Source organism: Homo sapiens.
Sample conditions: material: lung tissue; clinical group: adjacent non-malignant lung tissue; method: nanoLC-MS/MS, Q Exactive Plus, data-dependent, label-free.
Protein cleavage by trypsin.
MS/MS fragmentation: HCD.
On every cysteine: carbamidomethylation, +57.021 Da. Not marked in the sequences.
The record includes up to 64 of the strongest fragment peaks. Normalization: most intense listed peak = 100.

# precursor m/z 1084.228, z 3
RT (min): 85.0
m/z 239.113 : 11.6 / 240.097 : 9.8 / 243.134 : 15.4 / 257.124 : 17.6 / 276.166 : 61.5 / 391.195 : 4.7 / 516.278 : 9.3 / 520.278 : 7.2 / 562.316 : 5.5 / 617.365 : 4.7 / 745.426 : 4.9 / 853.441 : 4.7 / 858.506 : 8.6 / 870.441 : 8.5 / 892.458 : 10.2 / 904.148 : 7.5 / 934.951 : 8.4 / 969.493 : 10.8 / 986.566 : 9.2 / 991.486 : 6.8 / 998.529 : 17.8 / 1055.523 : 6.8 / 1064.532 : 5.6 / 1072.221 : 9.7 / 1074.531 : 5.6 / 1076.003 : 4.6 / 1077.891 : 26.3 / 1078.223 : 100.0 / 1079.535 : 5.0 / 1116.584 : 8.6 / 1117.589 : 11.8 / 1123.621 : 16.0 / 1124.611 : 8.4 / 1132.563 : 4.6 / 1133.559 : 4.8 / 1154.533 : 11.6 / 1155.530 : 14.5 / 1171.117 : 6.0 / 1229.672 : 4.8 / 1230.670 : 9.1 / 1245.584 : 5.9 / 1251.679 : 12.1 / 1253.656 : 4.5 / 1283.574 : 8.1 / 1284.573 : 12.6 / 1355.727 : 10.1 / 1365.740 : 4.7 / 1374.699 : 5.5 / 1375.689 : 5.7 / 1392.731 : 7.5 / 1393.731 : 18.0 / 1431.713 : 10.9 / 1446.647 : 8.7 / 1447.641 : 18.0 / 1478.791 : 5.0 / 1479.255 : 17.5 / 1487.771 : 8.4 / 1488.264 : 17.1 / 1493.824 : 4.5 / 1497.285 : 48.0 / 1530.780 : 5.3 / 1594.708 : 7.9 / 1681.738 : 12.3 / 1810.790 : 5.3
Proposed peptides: {"QQPADAAARPGVHETLNEIQHQLQLLDTR picked at isotope +1": "90%"}
Calculated monoisotopic mass: 3248.6650 Da; Bonds covered: 12 of 28; Species: Homo sapiens; Precursor neutral mass: 3249.662 Da (M+1 peak); Residues the ladder does not order: P3-D5, A6-R9, P10-N17, E18-I19, T28-R29
Assignments: 1078.223 [prec-NH3^3], 276.166 [y2], 1497.285 [y27^2], 1077.891 [prec-H2O^3], 998.529 [y27^3], 257.124 [b2], 1479.255 [b27-NH3^2], 1488.264 [y27-H2O^2], 1123.621 [y9], 243.134 [internal EI], 1251.679 [y10], 239.113 [b2-H2O], 1355.727 [y24^2], 240.097 [b2-NH3], 986.566 [y8], 858.506 [y7], 870.441 [b17-NH3^2], 934.951 [b18-NH3^2], 1487.771 [b27^2], 991.486 [b19-NH3^2], 1055.523 [b20-NH3^2], 1171.117 [y20^2], 562.316 [y9^2], 745.426 [y6], 617.365 [y5], 391.195 [y3], 1132.563 [b21^2], 1493.824 [y12]